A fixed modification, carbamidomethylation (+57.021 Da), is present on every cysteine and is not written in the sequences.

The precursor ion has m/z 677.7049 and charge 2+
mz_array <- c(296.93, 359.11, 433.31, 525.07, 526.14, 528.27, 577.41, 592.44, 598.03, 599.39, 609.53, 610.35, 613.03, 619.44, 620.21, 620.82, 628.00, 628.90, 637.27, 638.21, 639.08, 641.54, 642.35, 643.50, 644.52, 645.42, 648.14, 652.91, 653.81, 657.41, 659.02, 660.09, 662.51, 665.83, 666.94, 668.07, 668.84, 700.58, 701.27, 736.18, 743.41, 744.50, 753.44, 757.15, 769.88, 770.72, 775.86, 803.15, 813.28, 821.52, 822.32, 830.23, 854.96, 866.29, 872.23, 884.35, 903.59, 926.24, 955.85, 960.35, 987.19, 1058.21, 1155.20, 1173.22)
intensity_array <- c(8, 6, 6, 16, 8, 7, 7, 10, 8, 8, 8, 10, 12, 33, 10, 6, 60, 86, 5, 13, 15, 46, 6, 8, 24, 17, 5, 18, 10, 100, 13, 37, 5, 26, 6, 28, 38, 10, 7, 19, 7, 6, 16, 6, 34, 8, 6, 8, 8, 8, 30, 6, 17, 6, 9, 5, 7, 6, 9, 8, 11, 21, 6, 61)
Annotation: 296.93: y2, 598.03: y5, 628.00: b5, 757.15: b6, 872.23: b7, 987.19: b8, 1058.21: b9, 1173.22: b10, 659.02: b6-98, 960.35: b9-98, 1155.20: b10-18, 628.90: parent-98^2+, 668.84: parent-18^2+
Ranking:
1. VMDS[Phospho]DEDDADY - 99%
Precursor mass error: -0.2 ppm | Explained intensity: 31% | Backbone bonds with an ion: 6 of 10 | Protein match: Programmed cell death protein 5 (Pdcd5, P56812) | Protein positions: 116-126 | Protein's organism: Mus musculus | Measured neutral mass: 1353.395 Da | Residues whose order the peaks leave open: V1-D5

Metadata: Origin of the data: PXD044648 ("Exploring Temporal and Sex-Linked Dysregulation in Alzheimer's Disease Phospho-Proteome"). Sample species: Mus musculus. Sample conditions: material: hippocampus; time: 9 months of age; extract: TiO2-enriched phosphopeptides. The proteins were cleaved with trypsin. Measured on LTQ Orbitrap Elite (CID). Expect fragment mass errors of up to 0.5 m/z.